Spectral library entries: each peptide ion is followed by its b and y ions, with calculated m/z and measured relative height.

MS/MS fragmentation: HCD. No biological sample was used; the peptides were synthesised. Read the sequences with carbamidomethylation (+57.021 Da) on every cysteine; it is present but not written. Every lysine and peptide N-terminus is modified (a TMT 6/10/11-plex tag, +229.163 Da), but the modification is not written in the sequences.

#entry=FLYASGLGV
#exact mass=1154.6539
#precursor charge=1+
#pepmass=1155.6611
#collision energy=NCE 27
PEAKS
(377.2386 31) (b(1))
(432.2453 2) (y(5))
(490.3227 58) (b(2))
(503.2824 2) (y(6))
(653.3860 75) (b(3))
(666.3457 3) (y(7))
(724.4232 81) (b(4))
(779.4298 4) (y(8))
(811.4551 55) (b(5))
(868.4766 53) (b(6))
(981.5607 100) (b(7))
(1038.5822 35) (b(8))
$$$$

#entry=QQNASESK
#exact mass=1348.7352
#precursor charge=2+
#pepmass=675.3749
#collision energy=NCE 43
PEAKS
(358.2288 100) (b(1))
(376.2757 33) (y(1))
(463.3078 70) (y(2))
(486.2874 56) (b(2))
(592.3503 26) (y(3))
(600.3303 53) (b(3))
(671.3674 30) (b(4))
(679.3824 42) (y(4))
(750.4195 38) (y(5))
(758.3994 25) (b(5))
(864.4624 19) (y(6))
(887.4420 27) (b(6))
(992.5210 34) (y(7))
$$$$

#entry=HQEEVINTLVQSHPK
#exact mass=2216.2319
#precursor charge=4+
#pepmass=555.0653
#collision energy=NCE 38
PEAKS
(184.1182 2) (b(1) 2+)
(237.1679 2) (y(2) 2+)
(248.1475 17) (b(2) 2+)
(305.6974 6) (y(3) 2+)
(312.6688 36) (b(3) 2+)
(349.2133 4) (y(4) 2+)
(367.2291 28) (b(1))
(376.2757 14) (y(1))
(377.1901 91) (b(4) 2+)
(413.2426 8) (y(5) 2+)
(426.7243 19) (b(5) 2+)
(462.7769 15) (y(6) 2+)
(473.3285 100) (y(2))
(483.2663 1) (b(6) 2+)
(495.2877 10) (b(2))
(519.3189 8) (y(7) 2+)
(540.2878 2) (b(7) 2+)
(569.8427 9) (y(8) 2+)
(582.3109 2) (b(13) 3+)
(590.8116 2) (b(8) 2+)
(610.3874 9) (y(3))
(624.3303 10) (b(3))
(626.8642 13) (y(9) 2+)
(683.4062 6) (y(10) 2+)
(697.4194 12) (y(4))
(753.3729 30) (b(4))
(825.4780 7) (y(5))
(852.4413 14) (b(5))
(924.5464 4) (y(6))
(965.5254 2) (b(6))
$$$$

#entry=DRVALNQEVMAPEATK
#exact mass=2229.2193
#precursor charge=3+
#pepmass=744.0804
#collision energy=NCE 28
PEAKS
(345.1971 2) (b(1))
(376.2757 8) (y(1))
(387.7316 44) (y(5) 2+)
(423.2502 8) (y(6) 2+)
(449.7690 2) (b(6) 2+)
(477.3234 11) (y(2))
(513.7983 4) (b(7) 2+)
(548.3605 14) (y(3))
(578.3196 43) (b(8) 2+)
(627.8538 55) (b(9) 2+)
(677.4031 9) (y(4))
(693.3741 66) (b(10) 2+)
(728.8926 100) (b(11) 2+)
(774.4559 77) (y(5))
(777.4190 2) (b(12) 2+)
(784.4879 1) (b(5))
(841.9403 4) (b(13) 2+)
(845.4930 14) (y(6))
(877.4589 2) (b(14) 2+)
(927.9827 1) (b(15) 2+)
(943.5220 1) (y(15) 2+)
(976.5335 10) (y(7))
(1075.6019 2) (y(8))
(1155.6320 3) (b(8))
(1254.7003 3) (b(9))
(1385.7408 2) (b(10))
(1456.7780 5) (b(11))
$$$$

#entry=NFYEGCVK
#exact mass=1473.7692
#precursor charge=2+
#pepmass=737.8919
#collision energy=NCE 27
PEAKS
(344.2131 97) (b(1))
(376.2757 100) (y(1))
(475.3441 23) (y(2))
(491.2816 72) (b(2))
(635.3748 12) (y(3))
(654.3448 39) (b(3))
(692.3962 82) (y(4))
(783.3875 42) (b(4))
(821.4388 27) (y(5))
(984.5022 24) (y(6))
(1000.4396 10) (b(6))
(1099.5081 11) (b(7))
(1131.5706 17) (y(7))
$$$$

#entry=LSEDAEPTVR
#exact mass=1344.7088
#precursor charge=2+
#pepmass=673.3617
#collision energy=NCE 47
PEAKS
(175.1190 100) (y(1))
(274.1874 15) (y(2))
(343.2543 36) (b(1))
(375.2350 3) (y(3))
(430.2863 16) (b(2))
(472.2878 76) (y(4))
(559.3289 14) (b(3))
(601.3304 3) (y(5))
(672.3675 32) (y(6))
(674.3558 91) (b(4))
(745.3929 26) (b(5))
(787.3945 4) (y(7))
(874.4355 19) (b(6))
(916.4371 1) (y(8))
(971.4883 1) (b(7))
(1003.4691 3) (y(9))
$$$$

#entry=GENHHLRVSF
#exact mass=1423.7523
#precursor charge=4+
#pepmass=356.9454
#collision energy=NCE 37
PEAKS
(166.0863 34) (y(1))
(253.1183 6) (y(2))
(287.1917 51) (b(1))
(334.1717 3) (b(4) 2+)
(358.5316 24) (b(7) 3+)
(380.1966 8) (y(9) 3+)
(402.7011 10) (b(5) 2+)
(416.2343 57) (b(2))
(459.2432 7) (b(6) 2+)
(508.2878 10) (y(4))
(530.2772 100) (b(3))
(537.2938 3) (b(7) 2+)
(621.3719 15) (y(5))
(667.3361 54) (b(4))
(758.4308 8) (y(6))
$$$$

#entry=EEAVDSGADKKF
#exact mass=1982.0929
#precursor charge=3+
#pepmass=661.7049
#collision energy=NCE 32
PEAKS
(359.2128 10) (b(1))
(440.8047 73) (y(3) 2+)
(488.2554 13) (b(2))
(498.3181 5) (y(4) 2+)
(523.3442 5) (y(2))
(533.8367 2) (y(5) 2+)
(559.2925 9) (b(3))
(562.3474 5) (y(6) 2+)
(605.8635 100) (y(7) 2+)
(658.3609 9) (b(4))
(663.3769 10) (y(8) 2+)
(712.9111 7) (y(9) 2+)
(730.8853 4) (b(10) 2+)
(748.4297 16) (y(10) 2+)
(773.3879 42) (b(5))
(812.9510 14) (y(11) 2+)
(860.4199 3) (b(6))
(880.6021 2) (y(3))
(917.4413 2) (b(7))
(988.4785 2) (b(8))
(995.6290 1) (y(4))
(1103.5054 21) (b(9))
(1210.7196 2) (y(7))
(1325.7466 2) (y(8))
$$$$

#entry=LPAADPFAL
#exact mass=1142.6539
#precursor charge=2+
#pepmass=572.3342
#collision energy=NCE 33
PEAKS
(132.1019 5) (y(1))
(203.1390 9) (y(2))
(343.2543 10) (b(1))
(447.2602 4) (y(4))
(511.3441 5) (b(3))
(582.3813 11) (b(4))
(697.4082 100) (b(5))
(794.4610 7) (b(6))
(941.5294 9) (b(7))
(1012.5665 2) (b(8))
$$$$

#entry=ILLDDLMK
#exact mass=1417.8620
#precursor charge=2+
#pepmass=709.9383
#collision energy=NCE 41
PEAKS
(343.2543 100) (b(1))
(376.2757 61) (y(1))
(456.3383 66) (b(2))
(507.3162 36) (y(2))
(569.4224 21) (b(3))
(620.4003 51) (y(3))
(684.4493 39) (b(4))
(735.4272 35) (y(4))
(799.4763 82) (b(5))
(850.4542 25) (y(5))
(912.5604 21) (b(6))
(963.5382 22) (y(6))
(1043.6008 8) (b(7))
(1076.6223 26) (y(7))
$$$$

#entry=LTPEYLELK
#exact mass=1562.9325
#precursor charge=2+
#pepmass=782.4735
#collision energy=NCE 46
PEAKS
(343.2543 100) (b(1))
(376.2757 40) (y(1))
(444.3019 41) (b(2))
(489.3598 29) (y(2))
(541.3547 1) (b(3))
(618.4024 14) (y(3))
(670.3973 26) (b(4))
(731.4865 7) (y(4))
(833.4606 10) (b(5))
(894.5498 5) (y(5))
(946.5447 3) (b(6))
(1075.5873 3) (b(7))
(1120.6451 3) (y(7))
$$$$

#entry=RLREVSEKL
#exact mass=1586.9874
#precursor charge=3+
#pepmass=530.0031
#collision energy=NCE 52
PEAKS
(132.1019 34) (y(1))
(193.6393 41) (b(1) 2+)
(328.2319 49) (b(3) 2+)
(386.2713 75) (b(1))
(392.7532 19) (b(4) 2+)
(485.8034 12) (b(6) 2+)
(489.3598 100) (y(2))
(499.3554 48) (b(2))
(550.3247 41) (b(7) 2+)
(618.4024 20) (y(3))
(705.4344 71) (y(4))
(804.5028 16) (y(5))
(933.5454 14) (y(6))
(1099.6421 44) (b(7))
$$$$

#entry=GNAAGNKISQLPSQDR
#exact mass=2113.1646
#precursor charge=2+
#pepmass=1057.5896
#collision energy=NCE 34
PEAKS
(175.1190 100) (y(1))
(287.1917 15) (b(1))
(290.1459 6) (y(2))
(401.2346 28) (b(2))
(418.2045 6) (y(3))
(472.2717 33) (b(3))
(505.2365 8) (y(4))
(543.3088 28) (b(4))
(592.8612 5) (b(8) 2+)
(600.3303 10) (b(5))
(602.2892 81) (y(5))
(636.3773 10) (b(9) 2+)
(700.4066 35) (b(10) 2+)
(700.9066 30) (y(10) 2+)
(714.3732 17) (b(6))
(715.3734 30) (y(6))
(756.9485 26) (b(11) 2+)
(757.9280 9) (y(11) 2+)
(786.4388 6) (y(12) 2+)
(821.9573 6) (y(13) 2+)
(843.4319 8) (y(7))
(848.9910 6) (b(13) 2+)
(857.4759 9) (y(14) 2+)
(914.4974 11) (y(15) 2+)
(930.4639 35) (y(8))
(970.5337 23) (b(15) 2+)
(1071.6311 34) (b(7))
(1184.7152 18) (b(8))
(1271.7472 10) (b(9))
(1399.8058 30) (b(10))
(1400.8059 28) (y(10))
(1512.8899 16) (b(11))
(1514.8489 5) (y(11))
(1571.8702 13) (y(12))
(1642.9073 10) (y(13))
(1713.9445 5) (y(14))
(1940.0602 17) (b(15))
$$$$